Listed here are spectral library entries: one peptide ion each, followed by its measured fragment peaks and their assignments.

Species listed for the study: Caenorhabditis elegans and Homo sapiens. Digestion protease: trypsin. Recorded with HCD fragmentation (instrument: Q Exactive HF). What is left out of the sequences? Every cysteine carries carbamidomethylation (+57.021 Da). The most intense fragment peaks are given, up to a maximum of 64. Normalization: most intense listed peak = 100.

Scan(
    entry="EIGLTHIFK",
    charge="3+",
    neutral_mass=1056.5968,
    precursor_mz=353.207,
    peak_mz=[74.061, 84.045, 84.081, 86.097, 101.072, 102.056, 110.072, 120.081, 123.117, 129.066, 129.102, 130.087, 133.076, 136.076, 143.118, 147.113, 169.134, 170.118, 171.092, 171.113, 173.107, 175.120, 183.150, 188.095, 195.088, 197.129, 211.145, 215.139, 223.156, 225.123, 233.164, 239.114, 249.020, 251.151, 261.158, 263.129, 267.028, 268.166, 272.666, 291.160, 292.170, 294.182, 303.160, 305.141, 307.156, 314.185, 317.138, 319.156, 320.165, 323.189, 325.164, 334.189, 335.150, 379.730, 381.225, 399.234, 407.266, 408.239, 409.220, 494.309, 499.263, 522.305, 544.327, 645.374],
    int=[6, 21, 24, 100, 3, 8, 15, 16, 3, 31, 27, 22, 8, 5, 67, 26, 6, 3, 3, 15, 2, 5, 6, 3, 3, 94, 4, 19, 8, 7, 3, 23, 3, 9, 3, 8, 3, 4, 8, 4, 3, 12, 3, 6, 11, 4, 11, 3, 3, 15, 4, 3, 98, 4, 3, 8, 11, 8, 6, 4, 3, 6, 8, 15],
    annotation=["y1^2", "imm E-H2O", "imm K-NH3", "imm L/I", "", "a1", "imm H", "imm F", "", "", "y1-H2O", "y1-NH3", "", "", "", "y1", "", "", "", "", "", "", "", "", "", "", "", "a2", "", "b2-H2O", "", "", "", "", "", "", "", "", "y4^2", "", "", "y2", "", "", "", "y5-H2O^2", "", "", "", "y5^2", "", "", "", "y6^2", "", "y7-H2O^2", "y3", "y7^2", "internal GLTH", "", "internal THIF", "", "y4", "y5"]
)
Est. probability: 0.99

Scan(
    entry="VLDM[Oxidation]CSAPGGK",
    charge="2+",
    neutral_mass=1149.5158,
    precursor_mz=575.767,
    peak_mz=[84.045, 84.082, 86.097, 87.056, 87.080, 100.076, 101.071, 102.056, 110.072, 115.087, 126.055, 129.102, 130.087, 142.123, 145.097, 147.113, 155.081, 158.093, 159.076, 166.086, 167.118, 169.134, 173.092, 175.119, 182.045, 185.165, 187.072, 187.108, 187.144, 197.128, 200.139, 201.087, 201.123, 203.103, 204.135, 213.160, 215.139, 218.150, 229.118, 230.113, 245.077, 248.161, 260.197, 261.156, 263.069, 315.129, 328.187, 332.196, 341.109, 358.210, 359.120, 385.216, 429.241, 433.744, 437.689, 447.222, 482.271, 516.280, 531.288, 558.248, 676.310, 769.426, 874.373, 938.375],
    int=[13, 40, 100, 8, 8, 7, 12, 14, 19, 8, 9, 57, 26, 9, 8, 64, 8, 7, 9, 8, 7, 8, 14, 30, 8, 72, 7, 8, 15, 14, 7, 11, 14, 9, 10, 20, 16, 17, 7, 10, 7, 7, 10, 11, 9, 8, 9, 15, 17, 87, 11, 12, 9, 13, 8, 7, 11, 14, 7, 17, 16, 8, 20, 16],
    annotation=["", "imm K-NH3", "imm L/I", "", "", "", "", "", "", "", "", "y1-H2O", "y1-NH3", "", "", "y1", "internal PG", "", "internal SA", "", "", "", "", "", "", "a2", "", "y2-NH3", "", "", "", "", "internal LD-CO", "", "y2", "b2", "", "", "internal LD", "", "", "", "", "y3", "internal DM[Oxidation]", "", "b3", "", "", "y4", "", "", "", "", "", "", "", "y6", "", "", "y7", "", "y9-CH4SO", "y9"]
)
Est. probability: 0.99

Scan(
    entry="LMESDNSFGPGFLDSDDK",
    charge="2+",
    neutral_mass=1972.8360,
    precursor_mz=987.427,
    peak_mz=[136.076, 138.055, 141.103, 147.113, 155.082, 159.079, 169.133, 171.113, 173.092, 173.128, 175.119, 183.112, 184.073, 187.071, 197.130, 200.139, 201.123, 204.087, 212.103, 215.140, 217.137, 226.119, 228.135, 230.114, 242.148, 243.134, 244.129, 245.132, 247.107, 261.091, 262.140, 301.153, 302.148, 302.697, 302.729, 317.107, 331.167, 341.145, 374.173, 377.170, 429.203, 463.150, 464.199, 484.263, 488.417, 515.181, 530.259, 579.225, 636.262, 660.024, 692.309, 789.340, 839.380, 904.362, 932.427, 975.434, 993.457, 1050.476, 1074.553, 1197.541, 1284.562, 1398.623, 1513.640, 1600.659],
    int=[32, 15, 11, 30, 7, 7, 72, 8, 8, 11, 17, 7, 12, 9, 7, 7, 16, 9, 12, 11, 88, 14, 12, 12, 8, 7, 9, 50, 15, 15, 25, 8, 7, 7, 12, 8, 8, 8, 15, 9, 7, 9, 36, 7, 7, 9, 13, 43, 9, 14, 36, 13, 18, 9, 8, 16, 71, 100, 8, 40, 24, 19, 12, 12],
    annotation=["", "", "", "y1", "internal GP", "", "", "", "", "", "", "", "", "", "", "", "", "", "internal GPG", "", "a2", "", "", "", "", "", "y2-H2O", "b2", "", "internal ME", "y2", "", "internal FGP", "", "", "internal SDN", "", "", "b3", "y3", "", "internal MESD", "y4", "", "", "", "internal PGFLD", "y5", "", "", "y6", "", "y7", "", "", "y9-H2O", "y9", "y10", "", "y11", "y12", "y13", "y14", "y15"]
)
Est. probability: 0.99